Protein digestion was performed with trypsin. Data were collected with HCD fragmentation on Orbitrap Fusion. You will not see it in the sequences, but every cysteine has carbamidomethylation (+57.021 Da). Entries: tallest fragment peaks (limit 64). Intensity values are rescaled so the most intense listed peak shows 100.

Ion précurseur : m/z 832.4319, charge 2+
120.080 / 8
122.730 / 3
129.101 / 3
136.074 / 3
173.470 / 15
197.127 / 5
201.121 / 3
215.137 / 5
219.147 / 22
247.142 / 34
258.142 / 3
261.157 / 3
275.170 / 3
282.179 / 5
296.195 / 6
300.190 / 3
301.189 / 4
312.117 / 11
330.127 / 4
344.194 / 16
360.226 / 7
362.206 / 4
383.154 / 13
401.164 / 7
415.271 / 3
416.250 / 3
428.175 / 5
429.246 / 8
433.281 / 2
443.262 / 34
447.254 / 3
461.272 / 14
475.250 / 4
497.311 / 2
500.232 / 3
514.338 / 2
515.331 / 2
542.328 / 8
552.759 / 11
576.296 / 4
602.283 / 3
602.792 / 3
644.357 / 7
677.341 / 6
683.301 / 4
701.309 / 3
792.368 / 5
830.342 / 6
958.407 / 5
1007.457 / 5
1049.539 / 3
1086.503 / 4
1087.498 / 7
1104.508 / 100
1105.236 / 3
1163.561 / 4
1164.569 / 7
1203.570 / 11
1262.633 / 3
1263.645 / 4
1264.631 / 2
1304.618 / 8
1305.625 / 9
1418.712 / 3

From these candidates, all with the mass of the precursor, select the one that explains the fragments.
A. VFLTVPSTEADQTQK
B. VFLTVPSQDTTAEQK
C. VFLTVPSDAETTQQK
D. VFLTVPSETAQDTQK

Answer: B

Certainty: 99%
Identified fragments: imm F at 120.080; y1-H2O at 129.101; VP internal at 197.127; TV internal at 201.121; LT internal at 215.137; a2 at 219.147; b2 at 247.142; y2-NH3 at 258.142; FL internal at 261.157; y2 at 275.170; FLT-H2O internal at 344.194; b3 at 360.226; FLT internal at 362.206; PSQD internal at 428.175; a4 at 433.281; b4-H2O at 443.262; b4 at 461.272; y4 at 475.250; b5-H2O at 542.328; y10++ at 552.759; y5 at 576.296; y6 at 677.341; y7 at 792.368; y9 at 1007.457; y10-H2O at 1086.503; y10 at 1104.508; y11 at 1203.570; y12 at 1304.618; y12 isotope at 1305.625